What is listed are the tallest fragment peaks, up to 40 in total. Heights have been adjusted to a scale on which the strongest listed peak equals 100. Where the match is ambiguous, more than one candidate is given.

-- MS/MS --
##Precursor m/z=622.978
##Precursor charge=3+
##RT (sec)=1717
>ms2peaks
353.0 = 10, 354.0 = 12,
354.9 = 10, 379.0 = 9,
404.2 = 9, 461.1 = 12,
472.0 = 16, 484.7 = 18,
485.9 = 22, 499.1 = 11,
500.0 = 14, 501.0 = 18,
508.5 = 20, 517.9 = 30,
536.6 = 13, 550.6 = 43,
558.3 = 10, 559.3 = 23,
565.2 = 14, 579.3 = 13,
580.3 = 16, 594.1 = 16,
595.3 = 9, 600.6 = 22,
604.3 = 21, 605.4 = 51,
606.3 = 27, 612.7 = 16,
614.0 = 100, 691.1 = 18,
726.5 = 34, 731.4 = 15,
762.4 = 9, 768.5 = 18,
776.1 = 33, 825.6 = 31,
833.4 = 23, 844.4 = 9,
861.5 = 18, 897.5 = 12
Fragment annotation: b9(2+) 550.6; b13(2+) 726.5; b14(2+) 776.1; b15(2+) 825.6; y10(2+) or b14(3+) 517.9; b7 833.4; b8(2+) 485.9; b12(2+) 691.1; y8 768.5; b10(2+) 594.1; y9 897.5
Hits:
- (pyro)-QRETTAYHESGHAVVAK (near certain)
Monoisotopic mass: 1865.9020 Da
Share of listed intensity explained: 34%
Cleavages seen: 8 of 16
Observed mass: 1865.912 Da

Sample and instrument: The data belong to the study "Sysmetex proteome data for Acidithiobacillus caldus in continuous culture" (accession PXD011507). Taxon: Acidithiobacillus caldus. Reference proteome of the acidophilic sulfur-oxidising bacterium Acidithiobacillus caldus grown axenically in continuous culture, part of a biomining project studying planktonic and biofilm cells of single and mixed acidophile cultures on chalcopyrite. Sample conditions: strain: DSM 8584; genome: GCF_000175575.2; setting: axenic continuous culture, 38 °C; medium: Mackintosh basal salt medium with 5 mM potassium tetrathionate, pH 2.0. Proteolytic enzyme: trypsin. MS instrument: LTQ Orbitrap Elite | fragmentation: CID. Low-resolution MS/MS; allow 0.5 m/z on fragment masses.